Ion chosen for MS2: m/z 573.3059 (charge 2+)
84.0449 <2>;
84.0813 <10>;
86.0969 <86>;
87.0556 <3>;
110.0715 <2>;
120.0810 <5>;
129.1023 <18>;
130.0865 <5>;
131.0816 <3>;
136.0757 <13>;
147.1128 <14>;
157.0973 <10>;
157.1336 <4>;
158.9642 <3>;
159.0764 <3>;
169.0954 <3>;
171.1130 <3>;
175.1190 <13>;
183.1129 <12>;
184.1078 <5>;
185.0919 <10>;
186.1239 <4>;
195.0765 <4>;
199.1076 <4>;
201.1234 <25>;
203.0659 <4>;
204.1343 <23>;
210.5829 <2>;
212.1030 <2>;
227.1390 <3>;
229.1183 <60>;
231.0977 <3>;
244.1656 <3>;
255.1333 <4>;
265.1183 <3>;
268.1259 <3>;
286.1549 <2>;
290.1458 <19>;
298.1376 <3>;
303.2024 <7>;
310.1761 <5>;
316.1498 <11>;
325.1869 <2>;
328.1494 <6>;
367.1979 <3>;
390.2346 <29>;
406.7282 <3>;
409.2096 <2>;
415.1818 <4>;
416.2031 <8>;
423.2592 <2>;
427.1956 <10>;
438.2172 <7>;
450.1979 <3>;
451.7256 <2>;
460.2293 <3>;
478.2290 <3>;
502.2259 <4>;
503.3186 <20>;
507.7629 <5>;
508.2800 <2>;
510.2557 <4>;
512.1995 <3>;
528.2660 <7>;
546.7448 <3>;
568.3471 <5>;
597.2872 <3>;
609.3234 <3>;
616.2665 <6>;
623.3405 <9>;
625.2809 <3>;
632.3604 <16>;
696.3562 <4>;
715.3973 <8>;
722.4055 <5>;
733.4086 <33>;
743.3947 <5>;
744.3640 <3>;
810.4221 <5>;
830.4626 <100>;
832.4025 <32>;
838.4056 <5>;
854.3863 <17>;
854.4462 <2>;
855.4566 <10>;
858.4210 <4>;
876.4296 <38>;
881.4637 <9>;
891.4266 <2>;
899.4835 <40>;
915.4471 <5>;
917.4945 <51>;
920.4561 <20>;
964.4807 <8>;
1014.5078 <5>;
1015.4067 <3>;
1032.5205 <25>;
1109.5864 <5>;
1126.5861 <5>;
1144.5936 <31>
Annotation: 147.1128 y1 +K; 204.1343 y2 +G; 303.2024 y3 +V; 390.2346 y4 +S; 503.3186 y5 +I; 632.3604 y6 +E; 733.4086 y7 +T; 830.4626 y8 +P; 917.4945 y9 +S; 1032.5205 y10 +D; 229.1183 b2 +LD; 316.1498 b3 +S; 129.1023 y1-H2O; 130.0865 y1-NH3; 186.1239 y2-H2O; 715.3973 y7-H2O; 406.7282 y8-H2O 2+; 899.4835 y9-H2O; 1014.5078 y10-H2O; 507.7629 y10-H2O 2+; 298.1376 b3-H2O; 625.2809 b6-H2O; 201.1234 a2; 157.0973 internal VG; 171.1130 internal PT-CO; 185.0919 internal SP; 199.1076 internal PT; 203.0659 internal DS; 231.0977 internal TE; 328.1494 internal PTE; 415.1818 internal SPTE; 528.2660 internal PTEIS; 84.0449 immonium E-H2O; 84.0813 immonium K-NH3; 86.0969 immonium L/I
Shortlist:
1. LDSPTEISVGK [99%]
Molecular formula: C49H84N12O19 | Theoretical neutral mass: 1144.5976 Da | Error: -0.3 ppm | Matched intensity: 61% | Bond coverage: 10 of 10 | Source protein: Uncharacterized protein (NVIE_016730, A0A060HR06) | Residues: 152-162 | Species: Nitrososphaera viennensis | Precursor neutral mass: 1144.597 Da

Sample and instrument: In terms of species, the sample is from Nitrososphaera viennensis EN76. Sample conditions: strain: EN76; material: membrane fraction; medium: freshwater medium with ammonium chloride and pyruvate; setting: continuous bioreactor culture; extract: n-dodecyl-beta-D-maltoside solubilised membrane proteins, gel bands. The enzyme used for digestion was trypsin. MS/MS acquired on Q Exactive HF. Where isotope peaks gave a fragment's charge, it was converted to its singly charged m/z.